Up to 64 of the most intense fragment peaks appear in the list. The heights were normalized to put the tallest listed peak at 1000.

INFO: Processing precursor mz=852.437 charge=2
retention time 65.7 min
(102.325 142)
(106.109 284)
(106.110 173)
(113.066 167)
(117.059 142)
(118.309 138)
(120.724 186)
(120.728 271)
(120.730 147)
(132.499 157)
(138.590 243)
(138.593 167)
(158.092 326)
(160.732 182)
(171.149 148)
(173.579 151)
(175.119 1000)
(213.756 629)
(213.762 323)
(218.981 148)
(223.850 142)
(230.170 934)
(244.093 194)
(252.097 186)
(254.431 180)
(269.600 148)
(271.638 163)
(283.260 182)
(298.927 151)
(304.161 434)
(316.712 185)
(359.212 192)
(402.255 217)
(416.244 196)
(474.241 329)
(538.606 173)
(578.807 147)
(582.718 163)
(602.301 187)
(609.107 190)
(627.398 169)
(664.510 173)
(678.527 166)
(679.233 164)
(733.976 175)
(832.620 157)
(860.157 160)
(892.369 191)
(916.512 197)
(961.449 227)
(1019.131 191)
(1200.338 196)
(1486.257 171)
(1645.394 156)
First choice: [TMT6plex]-EDQADTALVVEER (confidence 0.99)
Modified residues: a TMT 6/10/11-plex tag on the N-terminus
Molecular formula: C68[13C]4H119N18[15N]O28
Monoisotopic mass: 1702.8576 Da
Cleavages seen: 6 of 12
Order not shown by the fragments: A4-D5, T6-E11
Ion assignments:
| m/z | ion |
|---|---|
| 158.09 | y1-NH3 |
| 175.12 | y1 |
| 230.17 | intact tag |
| 304.16 | y2 |
| 359.21 | b1 |
| 474.24 | b2 |
| 602.30 | b3 |
| 916.51 | y8 |

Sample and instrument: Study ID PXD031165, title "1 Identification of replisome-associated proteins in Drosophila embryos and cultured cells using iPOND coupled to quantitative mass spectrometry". The sample was prepared from Drosophila melanogaster. Sample details: material: whole embryos; time: 3-5 h after egg laying (post-MZT); extract: iPOND streptavidin pull-down of EdU-labelled nascent chromatin; multiplexed conditions: EdU pulse and thymidine chase replicates. The proteins had been digested by trypsin. Fragmentation method: HCD.